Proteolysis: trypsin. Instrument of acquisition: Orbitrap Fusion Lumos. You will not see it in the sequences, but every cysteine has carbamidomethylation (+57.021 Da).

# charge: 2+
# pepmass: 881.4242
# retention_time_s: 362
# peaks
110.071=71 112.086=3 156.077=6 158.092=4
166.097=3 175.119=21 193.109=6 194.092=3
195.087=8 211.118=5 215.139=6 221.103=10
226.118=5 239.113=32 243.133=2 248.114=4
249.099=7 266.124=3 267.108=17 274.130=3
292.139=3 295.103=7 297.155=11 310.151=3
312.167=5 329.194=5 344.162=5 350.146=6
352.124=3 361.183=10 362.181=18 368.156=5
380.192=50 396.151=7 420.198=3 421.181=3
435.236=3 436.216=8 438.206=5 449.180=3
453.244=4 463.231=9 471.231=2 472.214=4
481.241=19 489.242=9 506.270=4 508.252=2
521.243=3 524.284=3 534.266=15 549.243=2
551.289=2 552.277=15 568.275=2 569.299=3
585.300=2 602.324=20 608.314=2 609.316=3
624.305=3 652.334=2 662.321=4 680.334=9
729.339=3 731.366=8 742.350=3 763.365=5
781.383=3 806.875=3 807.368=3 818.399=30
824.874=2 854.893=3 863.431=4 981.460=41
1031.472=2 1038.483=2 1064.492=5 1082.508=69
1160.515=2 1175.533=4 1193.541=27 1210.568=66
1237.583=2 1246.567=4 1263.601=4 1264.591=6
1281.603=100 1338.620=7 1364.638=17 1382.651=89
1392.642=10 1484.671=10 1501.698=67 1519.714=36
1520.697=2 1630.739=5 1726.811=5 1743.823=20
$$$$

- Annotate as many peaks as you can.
  175.119,y1+
361.183,y3+
489.242,y4+
602.324,y5+
731.366,y6+
818.399,y7+
981.460,y8+
1082.508,y9+
1210.568,y10+
1281.603,y11+
1382.651,y12+
1519.714,y13+
824.874,y14++
243.133,b2+
380.192,b3+
481.241,b4+
552.277,b5+
680.334,b6+
781.383,b7+
1031.472,b9+
1160.515,b10+
158.092,y1-NH3+
471.231,y4-H2O+
472.214,y4-NH3+
585.300,y5-NH3+
1064.492,y9-H2O+
1193.541,y10-NH3+
1263.601,y11-H2O+
1364.638,y12-H2O+
1501.698,y13-H2O+
1630.739,y14-H2O+
362.181,b3-H2O+
463.231,b4-H2O+
534.266,b5-H2O+
662.321,b6-H2O+
763.365,b7-H2O+
215.139,a2+
453.244,a4+
524.284,a5+
211.118,int(HT-CO)
221.103,int(HT-H2O)
239.113,int(HT)
249.099,int(EH-H2O)
267.108,int(EH)
292.139,int(HTA-H2O)
310.151,int(HTA)
350.146,int(EHT-H2O)
368.156,int(EHT)
438.206,int(HTAQ)
110.071,imm(H)
112.086,imm(R-NH3)

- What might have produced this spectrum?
  LEHTAQTYSELQGER, probability 99%

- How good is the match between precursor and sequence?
  The deviation from the calculated m/z of 881.4237 is +0.5 ppm.

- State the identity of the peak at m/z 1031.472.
  It is b9+ at m/z 1031.472: the first 9 residues (LEHTAQTYS), charge 1+.

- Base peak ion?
  For m/z 1281.603, the assignment is y11+: the last 11 residues (AQTYSELQGER), charge 1+.

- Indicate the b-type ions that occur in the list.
  b2, b3, b4, b5, b6, b7, b9 and b10.